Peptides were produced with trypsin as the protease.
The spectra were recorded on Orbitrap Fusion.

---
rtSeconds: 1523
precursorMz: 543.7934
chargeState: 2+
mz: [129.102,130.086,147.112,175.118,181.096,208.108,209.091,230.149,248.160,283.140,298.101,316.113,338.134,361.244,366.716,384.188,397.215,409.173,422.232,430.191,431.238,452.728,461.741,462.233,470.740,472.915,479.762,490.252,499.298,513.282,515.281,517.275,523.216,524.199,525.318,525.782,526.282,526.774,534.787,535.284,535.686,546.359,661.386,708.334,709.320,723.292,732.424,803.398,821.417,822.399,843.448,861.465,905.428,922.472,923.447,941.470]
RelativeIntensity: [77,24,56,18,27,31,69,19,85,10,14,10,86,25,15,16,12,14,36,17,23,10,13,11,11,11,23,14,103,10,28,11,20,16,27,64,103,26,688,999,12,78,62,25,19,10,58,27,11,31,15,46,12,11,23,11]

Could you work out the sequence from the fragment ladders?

The uncharged mass of the precursor at m/z 543.7934 (2+) is 1085.572 Da.

The y-ion series, read from the C-terminus, with a start of 19.018 (water plus a proton):
y1 147.112: +128.094 = K
y2 248.160: +101.048 = T
y3 361.244: +113.084 = L/I
y5 546.359: +185.115 = a gap consistent with G + K
y6 661.386: +115.027 = D
y7 732.424: +71.038 = A
y8 861.465: +129.041 = E
MH+ exceeds the last y ion by 225.11, corresponding to a gap consistent with P + Q

Result: [gap 225.11]EAD[gap 185.115]LTK, incomplete where a mass is shown. Any L could be I.

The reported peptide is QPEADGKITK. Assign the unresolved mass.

The gap of 225.11 is QP, calculated 225.111.
The gap of 185.115 is GK, calculated 185.116.
Total: 1085.572 Da calculated, 1085.572 Da from the precursor.

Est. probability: 99%
Assigned peaks: 129.102 y1-H2O; 130.086 y1-NH3; 147.112 y1; 208.108 b2-H2O; 209.091 b2-NH3; 230.149 y2-H2O; 248.160 y2; 298.101 internal EAD-H2O; 316.113 internal EAD; 338.134 b3-NH3; 361.244 y3; 366.716 y7^2+; 409.173 b4-NH3; 422.232 y8-H2O^2+; 431.238 y8^2+; 470.740 b9^2+; 479.762 y9^2+; 523.216 b5-H2O; 524.199 b5-NH3; 534.787 prec-H2O^2+; 535.284 prec-NH3^2+; 546.359 y5; 661.386 y6; 708.334 b7-H2O; 709.320 b7-NH3; 732.424 y7; 821.417 b8-H2O; 822.399 b8-NH3; 843.448 y8-H2O; 861.465 y8; 923.447 b9-NH3